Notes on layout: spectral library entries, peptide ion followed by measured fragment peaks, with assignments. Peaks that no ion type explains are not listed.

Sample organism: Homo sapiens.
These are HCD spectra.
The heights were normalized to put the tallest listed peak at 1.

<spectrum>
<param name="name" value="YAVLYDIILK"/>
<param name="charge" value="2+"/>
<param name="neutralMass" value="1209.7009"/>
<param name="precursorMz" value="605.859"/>
<x>129.102 130.086 136.076 143.118 147.113 171.113 185.165 199.181 201.124 207.113 213.160 227.176 229.118 235.108 242.186 249.160 260.197 277.155 279.098 284.197 334.176 342.202 373.281 392.182 419.265 447.260 455.287 486.365 491.250 505.266 601.392 764.455 877.540 976.608 1047.647</x>
<rel>0.09 0.05 1.00 0.05 0.10 0.03 0.15 0.06 0.04 0.77 0.12 0.06 0.05 0.84 0.04 0.03 0.17 0.05 0.08 0.04 0.13 0.09 0.15 0.58 0.02 0.02 0.05 0.11 0.18 0.31 0.10 0.31 0.23 0.12 0.06</rel>
<ann>"y1-H2O" "y1-NH3" "imm(Y)" "internal AV-CO" "y1" "internal AV" "internal VL-CO" "internal II-CO" "internal DI-CO" "a2" "internal VL" "internal II" "internal DI" "b2" "y2-H2O" "internal LY-CO" "y2" "internal LY" "internal YD" "internal AVL" "b3" "internal DII" "y3" "internal LYD" "a4" "b4" "internal DIIL" "y4" "internal VLYD" "internal LYDI" "y5" "y6" "y7" "y8" "y9"</ann>
</spectrum>
Estimated probability: 99%

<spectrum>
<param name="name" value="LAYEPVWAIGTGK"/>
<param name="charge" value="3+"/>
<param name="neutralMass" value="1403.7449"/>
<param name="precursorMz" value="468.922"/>
<x>102.055 129.102 130.086 136.076 147.113 157.134 159.092 169.134 185.129 186.124 187.108 197.129 204.134 207.113 230.129 235.108 258.124 265.118 293.113 305.182 344.193 348.192 358.193 362.203 364.150 383.208 390.166 449.240 454.245 457.277 475.288 477.235 546.325 567.328 574.287 673.356 732.404 928.525</x>
<rel>0.14 0.19 0.09 0.63 0.17 0.32 1.00 0.20 0.24 0.06 0.05 0.14 0.23 0.13 0.05 0.12 0.10 0.08 0.19 0.15 0.13 0.13 0.18 0.57 0.05 0.06 0.21 0.07 0.05 0.05 0.44 0.21 0.51 0.06 0.11 0.10 0.39 0.05</rel>
<ann>"imm(E)" "y1-H2O" "y1-NH3" "imm(Y)" "y1" "a2" "imm(W)" "internal PV-CO" "b2" "y2-H2O" "y2-NH3" "internal PV" "y2" "internal AY-CO" "internal WA-CO" "internal AY" "internal WA" "internal YE-CO" "internal YE" "y3" "y4-H2O" "b3" "y7-NH3++" "y4" "internal AYE" "internal PVW" "internal YEP" "a4" "internal PVWA" "y5-H2O" "y5" "b4" "y6" "internal PVWAI" "b5" "b6" "y7" "y9"</ann>
</spectrum>
Estimated probability: 99%

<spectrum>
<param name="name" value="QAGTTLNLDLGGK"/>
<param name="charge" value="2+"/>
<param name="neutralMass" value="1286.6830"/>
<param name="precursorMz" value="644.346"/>
<x>129.102 130.086 147.113 172.108 182.092 183.076 200.103 204.134 228.134 261.155 341.144 374.239 456.245 489.266 602.349 635.341 668.335 716.393 829.477 896.446 930.526 1088.595</x>
<rel>1.00 0.53 0.62 0.54 0.18 0.24 0.29 0.48 0.32 0.72 0.20 0.87 0.19 0.56 0.40 0.42 0.23 0.74 0.55 0.39 0.50 0.36</rel>
<ann>"y1-H2O" "y1-NH3" "y1" "a2" "b2-H2O" "b2-NH3" "b2" "y2" "internal LGG" "y3" "b4-NH3" "y4" "internal LNLD" "y5" "y6" "parent-H2O++" "b7-H2O" "y7" "y8" "b9-H2O" "y9" "y11"</ann>
</spectrum>
Estimated probability: 99%